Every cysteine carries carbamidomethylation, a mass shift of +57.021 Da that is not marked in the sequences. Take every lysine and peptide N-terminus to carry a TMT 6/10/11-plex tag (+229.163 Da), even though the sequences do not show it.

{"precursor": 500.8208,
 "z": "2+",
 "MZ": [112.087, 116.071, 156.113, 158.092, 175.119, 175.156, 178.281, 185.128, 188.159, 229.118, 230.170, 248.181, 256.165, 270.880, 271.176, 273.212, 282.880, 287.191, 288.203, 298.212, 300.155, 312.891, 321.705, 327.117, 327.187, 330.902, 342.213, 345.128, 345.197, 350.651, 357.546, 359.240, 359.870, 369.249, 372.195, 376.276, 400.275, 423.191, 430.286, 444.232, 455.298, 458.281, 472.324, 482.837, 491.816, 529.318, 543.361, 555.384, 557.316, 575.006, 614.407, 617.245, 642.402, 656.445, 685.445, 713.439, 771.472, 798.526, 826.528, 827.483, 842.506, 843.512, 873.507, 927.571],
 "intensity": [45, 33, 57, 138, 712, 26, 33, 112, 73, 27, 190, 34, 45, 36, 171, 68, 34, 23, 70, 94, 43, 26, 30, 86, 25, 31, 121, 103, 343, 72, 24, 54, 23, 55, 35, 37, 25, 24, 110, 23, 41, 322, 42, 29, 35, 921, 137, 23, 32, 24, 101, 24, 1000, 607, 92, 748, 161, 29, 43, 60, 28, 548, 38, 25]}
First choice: DLALAIR
ID confidence: probable, 90%
Other contenders: DLALALR (unlikely, 10%)
PTMs: only the fixed ones; Chemical formula: C42[13C]4H82N11[15N]O12; Calculated mass: 999.6280 Da; Mass error: -0.9 ppm; Bonds covered: 6 of 6; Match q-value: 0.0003
Explained peaks under the best match: 112.09 R-17 immonium | 158.09 y1-17 | 175.12 y1 | 185.13 internal-LA | 230.17 cleaved tag | 256.17 internal-ALA | 271.18 y2-17 | 288.20 y2 | 298.21 internal-LAL | 342.21 y3-17 | 345.20 b1 | 359.24 y3 | 369.25 internal-LALA | 430.29 a2 | 455.30 y4-17 | 458.28 b2 | 472.32 y4 | 491.82 prec-18^2 | 529.32 b3 | 543.36 y5 | 614.41 a4 | 642.40 b4 | 656.45 y6 | 685.45 a5 | 713.44 b5 | 798.53 a6 | 826.53 b6

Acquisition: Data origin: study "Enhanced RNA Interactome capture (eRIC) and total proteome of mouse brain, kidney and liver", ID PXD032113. The sample under study is from Mus musculus. The digesting enzyme was trypsin. Analysis was carried out on Orbitrap Fusion Lumos.